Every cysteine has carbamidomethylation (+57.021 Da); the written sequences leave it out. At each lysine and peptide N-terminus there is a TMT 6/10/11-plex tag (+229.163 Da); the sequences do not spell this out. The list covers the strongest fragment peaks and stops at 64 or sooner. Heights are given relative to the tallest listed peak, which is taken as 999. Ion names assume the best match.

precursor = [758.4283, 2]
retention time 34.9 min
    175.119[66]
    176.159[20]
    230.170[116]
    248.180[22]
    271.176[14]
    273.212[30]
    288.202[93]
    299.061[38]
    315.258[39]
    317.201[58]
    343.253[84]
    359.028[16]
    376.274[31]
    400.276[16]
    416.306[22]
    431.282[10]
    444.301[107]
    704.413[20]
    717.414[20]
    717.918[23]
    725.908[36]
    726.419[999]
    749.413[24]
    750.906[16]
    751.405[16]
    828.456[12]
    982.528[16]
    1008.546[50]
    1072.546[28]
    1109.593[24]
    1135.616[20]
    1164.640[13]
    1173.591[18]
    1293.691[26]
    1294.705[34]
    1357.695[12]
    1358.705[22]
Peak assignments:
y1 +R: 175.119
y2 +L: 288.202
y8: 828.456
y10 +PM(ox): 1072.546
y11 +T: 1173.591
b1 +L: 343.253
b2 +T: 444.301
y2-NH3: 271.176
y10-CH4SO: 1008.546
y11-CH4SO: 1109.593
b10-CH4SO: 1164.640
a1: 315.258
a2: 416.306
parent-CH4SO^2: 726.419
parent-H2O^2: 749.413
tag ion: 230.170
Leading candidate: LTPM(ox)GPGISELR, low
Precursor neutral mass: 1514.842 Da

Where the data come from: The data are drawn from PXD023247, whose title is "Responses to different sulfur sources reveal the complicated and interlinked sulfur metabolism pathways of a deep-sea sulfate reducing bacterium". Sample species: Oceanidesulfovibrio marinus. Conditions of this sample: run type: fraction series; strain: CS1; material: cells. Cleavage enzyme: trypsin. Measured on Q Exactive Plus (HCD).